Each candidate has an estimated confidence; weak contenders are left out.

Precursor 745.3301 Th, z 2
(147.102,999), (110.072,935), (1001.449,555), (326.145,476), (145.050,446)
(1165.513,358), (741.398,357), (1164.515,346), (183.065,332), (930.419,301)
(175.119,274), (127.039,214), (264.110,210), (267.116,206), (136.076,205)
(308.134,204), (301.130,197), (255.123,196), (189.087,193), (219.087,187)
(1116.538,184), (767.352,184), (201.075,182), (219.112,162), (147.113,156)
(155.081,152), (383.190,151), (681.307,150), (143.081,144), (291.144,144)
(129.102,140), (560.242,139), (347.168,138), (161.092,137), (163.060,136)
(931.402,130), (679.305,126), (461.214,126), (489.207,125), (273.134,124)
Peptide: STHYAYGQFMER (99%)
Modifications: none
Formula: C66H92N18O20S
Calculated monoisotopic mass: 1488.6456 Da
Precursor error: +0.0 ppm
Matched intensity: 48%
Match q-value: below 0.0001
Peak identities: 110.072 (imm. H), 1001.449 (y8), 326.145 (b3), 1165.513 (y9+i), 1164.515 (y9), 930.419 (y7), 175.119 (y1), 136.076 (imm. Y), 308.134 (b3-H2O), 301.130 (internal-HY), 189.087 (b2), 767.352 (y6), 560.242 (b5), 161.092 (a2), 461.214 (a4), 489.207 (b4), 273.134 (internal-HY-CO)

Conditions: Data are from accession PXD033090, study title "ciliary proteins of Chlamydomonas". The material is from Chlamydomonas reinhardtii. Recorded for this sample: strain: 21gr (CC-1690, mt+); genotype: wild type; material: cilia. The proteins had been digested by trypsin. The measurements used Q Exactive HF as the mass spectrometer and HCD for fragmentation.